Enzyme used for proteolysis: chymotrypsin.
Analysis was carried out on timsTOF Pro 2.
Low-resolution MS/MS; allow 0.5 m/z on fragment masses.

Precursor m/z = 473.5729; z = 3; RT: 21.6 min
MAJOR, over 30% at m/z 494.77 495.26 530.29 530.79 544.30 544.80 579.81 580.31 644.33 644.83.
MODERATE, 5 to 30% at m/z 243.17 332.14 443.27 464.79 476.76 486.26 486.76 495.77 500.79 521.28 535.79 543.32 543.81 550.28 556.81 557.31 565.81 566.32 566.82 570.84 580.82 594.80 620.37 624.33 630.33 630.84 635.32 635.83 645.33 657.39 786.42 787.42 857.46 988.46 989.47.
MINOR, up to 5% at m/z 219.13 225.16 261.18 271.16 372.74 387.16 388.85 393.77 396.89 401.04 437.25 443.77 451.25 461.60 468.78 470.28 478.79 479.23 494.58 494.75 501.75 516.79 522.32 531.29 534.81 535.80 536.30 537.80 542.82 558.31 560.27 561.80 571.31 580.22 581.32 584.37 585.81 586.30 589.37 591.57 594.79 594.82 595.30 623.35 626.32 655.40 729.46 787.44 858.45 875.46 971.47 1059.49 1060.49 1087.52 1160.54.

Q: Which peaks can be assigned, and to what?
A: y2 +EL = 261.18; y3 +A = 332.14; y8 = 875.46; b6 = 657.39; b7 +E = 786.42; b9 +SD = 988.46; b9 2+ = 494.77; b10 +V = 1087.52; b11 2+ +A = 579.81; b12 2+ +E = 644.33; y2-H2O = 243.17; b11-H2O 2+ = 570.84; b12-H2O 2+ = 635.32; b5 or b10 2+ = 544.30; b9 13C = 989.47

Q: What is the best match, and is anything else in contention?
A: SDKRGLESDVAEL [firm, 99%]

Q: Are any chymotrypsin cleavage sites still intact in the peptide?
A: Number missed: 1, directly after L6.